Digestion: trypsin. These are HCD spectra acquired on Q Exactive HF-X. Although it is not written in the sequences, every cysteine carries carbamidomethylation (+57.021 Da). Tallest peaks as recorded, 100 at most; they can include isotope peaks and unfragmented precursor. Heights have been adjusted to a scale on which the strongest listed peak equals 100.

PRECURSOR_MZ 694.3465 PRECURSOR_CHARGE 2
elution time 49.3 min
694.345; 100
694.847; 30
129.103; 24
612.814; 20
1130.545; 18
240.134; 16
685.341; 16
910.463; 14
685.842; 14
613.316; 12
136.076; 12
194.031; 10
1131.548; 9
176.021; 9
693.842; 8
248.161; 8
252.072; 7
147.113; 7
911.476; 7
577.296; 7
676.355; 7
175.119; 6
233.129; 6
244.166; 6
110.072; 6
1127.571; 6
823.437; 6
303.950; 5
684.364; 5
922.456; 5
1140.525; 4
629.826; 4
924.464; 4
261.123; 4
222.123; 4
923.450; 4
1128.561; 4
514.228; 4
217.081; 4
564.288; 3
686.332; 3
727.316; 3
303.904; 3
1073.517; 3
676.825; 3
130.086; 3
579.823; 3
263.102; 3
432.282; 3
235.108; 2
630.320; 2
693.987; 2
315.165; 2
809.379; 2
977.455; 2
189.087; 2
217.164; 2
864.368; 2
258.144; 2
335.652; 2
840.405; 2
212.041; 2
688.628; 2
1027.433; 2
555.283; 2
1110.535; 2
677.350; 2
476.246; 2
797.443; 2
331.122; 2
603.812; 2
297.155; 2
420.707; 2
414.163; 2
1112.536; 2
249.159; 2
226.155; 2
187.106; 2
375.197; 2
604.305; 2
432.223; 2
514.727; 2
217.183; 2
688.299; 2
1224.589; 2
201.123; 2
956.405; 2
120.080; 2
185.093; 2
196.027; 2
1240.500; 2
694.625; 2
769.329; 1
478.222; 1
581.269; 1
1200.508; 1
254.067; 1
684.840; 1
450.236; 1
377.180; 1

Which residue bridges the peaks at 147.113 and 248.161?
The match is threonine (T): gap 101.048, residue mass 101.048.

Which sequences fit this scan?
{"YPSENLHDAITK": "99%"}

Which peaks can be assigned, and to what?
p++ = 694.345, p++ iso1 = 694.847, y1-H2O+ = 129.103, y11++ = 612.814, p-H2O++ = 685.341, p-H2O++ iso1 = 685.842, y11++ iso1 = 613.316, immonium Y = 136.076, y2+ = 248.161, y1+ = 147.113, a2+ = 233.129, immonium H = 110.072, y10+ = 1127.571, y6+ = 684.364, b10+ = 1140.525, b2+ = 261.123, b9++ = 514.228, y10++ = 564.288, y1-NH3+ = 130.086, y4+ = 432.282, y10-H2O++ = 555.283, y10-NH3+ = 1110.535, y7+ = 797.443, SEN internal = 331.122, y11-H2O++ = 603.812, a10+ = 1112.536, y11-NH3++ = 604.305, b9++ iso1 = 514.727, b8+ = 956.405

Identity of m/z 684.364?
The peak at m/z 684.364 is assigned to y6+, which represents the last 6 residues (HDAITK), charge 1+.

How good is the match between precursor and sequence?
Expected m/z 694.3462; deviation +0.4 ppm.

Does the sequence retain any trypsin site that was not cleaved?
No site was missed.